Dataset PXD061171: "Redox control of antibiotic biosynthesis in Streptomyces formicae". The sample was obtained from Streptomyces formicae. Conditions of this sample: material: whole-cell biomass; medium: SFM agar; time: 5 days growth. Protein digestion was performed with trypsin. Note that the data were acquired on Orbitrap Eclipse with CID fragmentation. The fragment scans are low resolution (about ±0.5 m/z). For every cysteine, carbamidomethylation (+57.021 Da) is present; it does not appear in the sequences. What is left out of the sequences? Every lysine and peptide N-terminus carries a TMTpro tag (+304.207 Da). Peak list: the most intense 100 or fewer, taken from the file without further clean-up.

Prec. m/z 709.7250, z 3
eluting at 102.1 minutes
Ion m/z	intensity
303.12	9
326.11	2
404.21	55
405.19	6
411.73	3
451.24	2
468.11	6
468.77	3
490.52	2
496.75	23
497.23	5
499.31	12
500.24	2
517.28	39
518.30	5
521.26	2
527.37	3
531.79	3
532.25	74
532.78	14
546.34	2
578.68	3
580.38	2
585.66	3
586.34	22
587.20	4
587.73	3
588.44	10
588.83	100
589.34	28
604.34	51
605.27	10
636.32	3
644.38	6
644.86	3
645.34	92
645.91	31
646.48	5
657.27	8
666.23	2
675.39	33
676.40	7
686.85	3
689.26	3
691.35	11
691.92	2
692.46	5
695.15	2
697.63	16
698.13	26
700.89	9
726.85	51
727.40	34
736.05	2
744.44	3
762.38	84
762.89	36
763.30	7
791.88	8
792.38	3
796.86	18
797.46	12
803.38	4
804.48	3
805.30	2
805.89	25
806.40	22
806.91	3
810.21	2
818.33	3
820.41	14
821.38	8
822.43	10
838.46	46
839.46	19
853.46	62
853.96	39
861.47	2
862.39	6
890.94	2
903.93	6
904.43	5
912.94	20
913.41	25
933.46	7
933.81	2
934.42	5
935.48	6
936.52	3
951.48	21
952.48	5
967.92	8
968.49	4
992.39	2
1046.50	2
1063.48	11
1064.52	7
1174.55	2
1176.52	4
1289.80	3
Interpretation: TDTEAIGALLYASLTQR (99%)
Chemical formula: C87[13C]7H156N22[15N]2O31 | Bond coverage: 13 of 16 | Protein's organism: Streptomyces formicae | Neutral mass: 2126.153 Da | Order not shown by the fragments: T3-A5, Q16-R17
Ion assignments: 303.12 is y(2); 404.21 is y(3); 405.19 is y(3) iso1; 496.75 is b(7)(2+); 499.31 is y(4)-H2O; 517.28 is y(4); 518.30 is y(4) iso1; 521.26 is b(2); 532.25 is b(8)(2+); 586.34 is y(5)-H2O; 587.20 is y(5)-H2O iso1; 588.83 is b(9)(2+); 604.34 is y(5); 605.27 is y(5) iso1; 645.34 is b(10)(2+); 657.27 is y(6)-H2O; 675.39 is y(6); 676.40 is y(6) iso1; 726.85 is b(11)(2+); 762.38 is b(12)(2+); 796.86 is b(13)-H2O(2+); 805.89 is b(13)(2+); 820.41 is y(7)-H2O; 822.43 is b(5); 838.46 is y(7); 839.46 is y(7) iso1; 853.46 is b(14)-H2O(2+); 861.47 is y(16)(2+); 913.41 is b(15)(2+); 935.48 is b(6); 936.52 is b(6) iso1; 951.48 is y(8); 952.48 is y(8) iso1; 1063.48 is b(8); 1289.80 is b(10)